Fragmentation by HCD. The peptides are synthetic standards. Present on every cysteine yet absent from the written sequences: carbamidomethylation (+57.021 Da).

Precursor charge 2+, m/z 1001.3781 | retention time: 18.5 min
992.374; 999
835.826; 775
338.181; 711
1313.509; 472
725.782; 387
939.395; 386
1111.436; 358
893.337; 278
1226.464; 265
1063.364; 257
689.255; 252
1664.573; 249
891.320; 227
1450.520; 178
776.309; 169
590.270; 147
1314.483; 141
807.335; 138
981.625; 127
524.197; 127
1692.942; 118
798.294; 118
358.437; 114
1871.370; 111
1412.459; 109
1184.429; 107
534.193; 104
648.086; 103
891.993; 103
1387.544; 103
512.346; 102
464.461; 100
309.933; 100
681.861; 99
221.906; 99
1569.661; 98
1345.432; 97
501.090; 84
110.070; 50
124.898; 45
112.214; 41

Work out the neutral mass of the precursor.
Neutral mass = 2 × (m/z − 1.00728) = 2000.742 Da.

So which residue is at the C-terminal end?
Arginine (R)

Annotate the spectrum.
immonium H (110.070), y2 (338.181), b5-H2O (534.193), y4 (590.270), b6 (689.255), y12^2 (725.782), y14^2 (835.826), b8 (891.320), y15^2 (893.337), y7 (939.395), p-H2O^2 (992.374), b10 (1063.364), y9 (1111.436), y10 (1226.464), y11 (1313.509), b13 (1412.459), b15 (1664.573)

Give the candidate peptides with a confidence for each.
1. SEDGYHSDGDYGEHDYR: 99%

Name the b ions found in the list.
b6, b8, b10, b13 and b15.

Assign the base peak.
You are looking at p-H2O^2 at m/z 992.374, which corresponds to the whole peptide after loss of water.

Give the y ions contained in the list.
y2, y4, y7, y9, y10, y11, y12, y14 and y15.